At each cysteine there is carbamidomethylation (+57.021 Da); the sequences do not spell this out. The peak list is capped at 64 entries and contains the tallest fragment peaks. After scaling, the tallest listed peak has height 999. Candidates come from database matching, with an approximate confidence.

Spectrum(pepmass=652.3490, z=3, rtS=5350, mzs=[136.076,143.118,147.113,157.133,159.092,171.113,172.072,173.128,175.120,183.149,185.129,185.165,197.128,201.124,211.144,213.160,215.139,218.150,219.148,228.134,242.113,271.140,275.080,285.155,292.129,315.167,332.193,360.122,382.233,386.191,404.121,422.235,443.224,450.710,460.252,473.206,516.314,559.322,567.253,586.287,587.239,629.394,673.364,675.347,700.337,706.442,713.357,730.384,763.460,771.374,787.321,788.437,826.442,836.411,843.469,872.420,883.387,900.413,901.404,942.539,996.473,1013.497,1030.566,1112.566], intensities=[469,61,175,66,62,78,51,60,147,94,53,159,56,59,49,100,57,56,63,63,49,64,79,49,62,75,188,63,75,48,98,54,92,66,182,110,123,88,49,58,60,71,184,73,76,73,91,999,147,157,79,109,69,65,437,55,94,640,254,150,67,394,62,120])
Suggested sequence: LPDM[Oxidation]LNAEIVLGNVQNAK (99%)
Precursor mass error: +3.0 ppm
Backbone bonds with an ion: 15 of 17
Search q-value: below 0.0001
Protein: U5 small nuclear ribonucleoprotein 200 kDa helicase (SNRNP200, O75643)
Position in protein: 897-914
Species: Homo sapiens
Neutral mass: 1954.025 Da
Residues the ladder does not order: L1-P2, D3-M4
Fragment assignments: [(730.384, "y7"), (900.413, "b8"), (843.469, "y8"), (1013.497, "b9"), (332.193, "y3"), (673.364, "y6"), (460.252, "y4"), (147.113, "y1"), (185.165, "internal-IV-28"), (771.374, "b7"), (942.539, "y9"), (1112.566, "b10"), (473.206, "b4"), (213.160, "internal-IV"), (183.149, "a2"), (883.387, "b8-17"), (443.224, "y4-17"), (713.357, "y7-17"), (559.322, "y5"), (171.113, "internal-LG"), (700.337, "b6"), (315.167, "y3-17"), (826.442, "y8-17"), (996.473, "b9-17"), (836.411, "b8-64"), (271.140, "internal-GNV"), (228.134, "internal-LN"), (360.122, "internal-PDM[Oxidation]"), (143.118, "internal-LG-28"), (201.124, "y2-17"), (586.287, "b5"), (218.150, "y2"), (872.420, "a8"), (422.235, "y8^2"), (172.072, "internal-GN"), (211.144, "b2"), (285.155, "internal-LGN")]

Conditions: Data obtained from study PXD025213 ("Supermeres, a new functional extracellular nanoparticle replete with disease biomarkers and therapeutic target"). Biological source: Homo sapiens. Protein digestion was performed with trypsin. The fragmentation method was HCD, and the measurements were made on Q Exactive Plus.